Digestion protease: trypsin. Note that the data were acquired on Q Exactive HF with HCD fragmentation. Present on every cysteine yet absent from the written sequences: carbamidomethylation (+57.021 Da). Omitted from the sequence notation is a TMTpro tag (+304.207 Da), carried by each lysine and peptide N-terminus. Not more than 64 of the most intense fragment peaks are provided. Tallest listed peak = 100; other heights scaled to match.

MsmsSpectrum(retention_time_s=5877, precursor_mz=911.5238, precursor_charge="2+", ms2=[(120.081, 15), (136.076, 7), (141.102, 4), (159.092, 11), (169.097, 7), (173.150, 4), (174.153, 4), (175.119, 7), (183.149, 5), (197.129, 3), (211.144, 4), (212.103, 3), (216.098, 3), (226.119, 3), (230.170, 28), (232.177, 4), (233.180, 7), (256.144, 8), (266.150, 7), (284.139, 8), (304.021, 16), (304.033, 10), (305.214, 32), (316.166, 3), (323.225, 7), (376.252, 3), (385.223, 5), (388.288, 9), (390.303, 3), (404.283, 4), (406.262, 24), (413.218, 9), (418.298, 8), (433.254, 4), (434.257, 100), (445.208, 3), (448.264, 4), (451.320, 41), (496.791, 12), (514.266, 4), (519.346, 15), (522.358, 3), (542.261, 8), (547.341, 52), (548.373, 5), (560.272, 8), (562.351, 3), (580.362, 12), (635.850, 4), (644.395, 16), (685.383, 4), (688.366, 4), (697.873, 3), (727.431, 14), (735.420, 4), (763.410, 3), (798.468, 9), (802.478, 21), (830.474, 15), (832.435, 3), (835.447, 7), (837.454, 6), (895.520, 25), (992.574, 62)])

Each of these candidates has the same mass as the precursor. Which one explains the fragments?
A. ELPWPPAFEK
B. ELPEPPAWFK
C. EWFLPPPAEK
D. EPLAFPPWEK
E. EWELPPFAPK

Candidate A, ELPWPPAFEK. b and y ions matched in the spectrum: 12 for A, 4 for B, 3 for C, 4 for D and 3 for E.

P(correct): 0.99
Matched peaks:
120.081,immonium F
141.102,internal PA-CO
159.092,immonium W
169.097,internal PA
183.149,internal LP-CO
211.144,internal LP
256.144,internal PW-CO
266.150,internal PPA
284.139,internal PW
305.214,tag ion
316.166,internal PAF
406.262,a_1
413.218,internal PPAF
434.257,b_1
445.208,internal PAFE
448.264,y_5++
451.320,y_1
496.791,y_6++
519.346,a_2
542.261,internal PPAFE
547.341,b_2
562.351,y_2-H2O
580.362,y_2
644.395,b_3
727.431,y_3
798.468,y_4
802.478,a_4
830.474,b_4
895.520,y_5
992.574,y_6